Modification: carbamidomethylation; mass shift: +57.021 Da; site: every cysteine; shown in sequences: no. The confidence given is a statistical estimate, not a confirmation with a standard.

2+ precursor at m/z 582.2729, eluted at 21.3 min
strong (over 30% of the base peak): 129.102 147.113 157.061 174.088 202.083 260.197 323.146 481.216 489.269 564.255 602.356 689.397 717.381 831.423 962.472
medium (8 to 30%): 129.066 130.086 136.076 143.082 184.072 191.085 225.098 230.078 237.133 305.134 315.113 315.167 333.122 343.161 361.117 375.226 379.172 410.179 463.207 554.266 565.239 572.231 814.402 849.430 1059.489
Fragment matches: 147.113: y1, 260.197: y2, 375.226: y3, 489.269: y4, 602.356: y5, 717.381: y6, 831.423: y7, 962.472: y8, 202.083: b2, 333.122: b3, 129.102: y1-H2O, 130.086: y1-NH3, 814.402: y7-NH3, 184.072: b2-H2O, 315.113: b3-H2O, 174.088: a2, 305.134: a3, 230.078: int. ND, 343.161: int. NDI, 361.117: int. MND
First choice: NSMNDINDLK (confidence 99%)
Mods: none
Chemical formula: C46H78N14O19S
Mass error: +2.1 ppm
Share of listed intensity explained: 62%
Cleavages seen: 8 of 9
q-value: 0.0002
Observed mass: 1162.531 Da
Order not fixed by the main ion series: N1-S2

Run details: Experimental condition: organism: Plasmodium falciparum; strain: NF54; extract: streptavidin pull-down of biotinylated proteins; method: nanoLC-MS/MS Orbitrap Exploris 480 DDA positive mode. The protein sample was treated with trypsin for digestion. Fragmentation used: HCD.